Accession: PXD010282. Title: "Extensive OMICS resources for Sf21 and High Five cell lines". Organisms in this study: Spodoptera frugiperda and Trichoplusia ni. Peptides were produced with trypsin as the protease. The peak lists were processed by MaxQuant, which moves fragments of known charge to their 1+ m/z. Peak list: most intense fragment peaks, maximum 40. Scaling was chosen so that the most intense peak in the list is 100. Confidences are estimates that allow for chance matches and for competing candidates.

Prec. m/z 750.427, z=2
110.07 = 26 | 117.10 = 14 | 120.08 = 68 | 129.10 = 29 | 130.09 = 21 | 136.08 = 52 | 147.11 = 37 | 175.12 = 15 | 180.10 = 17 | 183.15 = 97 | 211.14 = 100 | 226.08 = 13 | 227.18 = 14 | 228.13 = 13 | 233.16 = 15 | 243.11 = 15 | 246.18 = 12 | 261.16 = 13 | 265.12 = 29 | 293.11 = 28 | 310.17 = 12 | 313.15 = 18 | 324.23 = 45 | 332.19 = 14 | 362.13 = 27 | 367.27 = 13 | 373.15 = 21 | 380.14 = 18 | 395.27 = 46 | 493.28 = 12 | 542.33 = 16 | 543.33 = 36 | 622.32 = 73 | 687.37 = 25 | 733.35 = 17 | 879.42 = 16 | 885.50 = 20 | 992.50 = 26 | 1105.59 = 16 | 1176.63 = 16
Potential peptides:
1) PLLAILEQPSQYK: 0.99
Elemental formula: C70H114N16O20; Calculated monoisotopic mass: 1498.8395 Da; Observed mass: 1498.839 Da
Marked peaks: y1-H2O = 129.10, y1-NH3 = 130.09, immonium Y = 136.08, y1 = 147.11, a2 = 183.15, b2 = 211.14, int. LL = 227.18, y2 = 310.17, int. QPS = 313.15, b3 = 324.23, a4 = 367.27, b4 = 395.27, y5 = 622.32, y6-NH3 = 733.35, y7 = 879.42, y8 = 992.50, y9 = 1105.59, y10 = 1176.63